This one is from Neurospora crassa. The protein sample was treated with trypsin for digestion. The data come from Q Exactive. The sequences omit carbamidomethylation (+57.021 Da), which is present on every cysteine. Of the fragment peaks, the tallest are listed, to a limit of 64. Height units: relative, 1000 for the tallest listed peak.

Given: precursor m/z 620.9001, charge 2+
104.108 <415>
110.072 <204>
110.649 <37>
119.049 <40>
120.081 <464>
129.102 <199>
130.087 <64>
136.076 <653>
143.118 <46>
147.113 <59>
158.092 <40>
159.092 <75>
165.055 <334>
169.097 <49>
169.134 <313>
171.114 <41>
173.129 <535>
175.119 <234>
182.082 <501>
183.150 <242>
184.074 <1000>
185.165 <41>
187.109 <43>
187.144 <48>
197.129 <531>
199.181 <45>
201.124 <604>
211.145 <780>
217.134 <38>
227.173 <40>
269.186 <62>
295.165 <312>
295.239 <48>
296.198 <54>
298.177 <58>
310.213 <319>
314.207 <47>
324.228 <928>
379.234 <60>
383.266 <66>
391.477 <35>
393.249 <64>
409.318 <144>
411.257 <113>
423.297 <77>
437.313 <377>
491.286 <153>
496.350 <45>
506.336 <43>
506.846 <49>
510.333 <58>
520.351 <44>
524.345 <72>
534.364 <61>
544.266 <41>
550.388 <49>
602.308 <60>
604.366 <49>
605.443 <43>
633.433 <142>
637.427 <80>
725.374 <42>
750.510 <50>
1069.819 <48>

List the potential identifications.
SLLPLLLPVLY (prob. 99%)

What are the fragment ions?
136.076 imm. Y | 173.129 a2 | 182.082 y1 | 201.124 b2 | 295.165 y2 | 296.198 b3-H2O | 310.213 int. LPV | 314.207 b3 | 324.228 int. LLP | 383.266 a4 | 393.249 b4-H2O | 411.257 b4 | 423.297 int. LLPV | 437.313 int. LLPL | 491.286 y4 | 496.350 a5 | 506.336 b5-H2O | 524.345 b5 | 534.364 int. PLLLP | 604.366 y5 | 633.433 int. PLLLPV | 637.427 b6 | 750.510 b7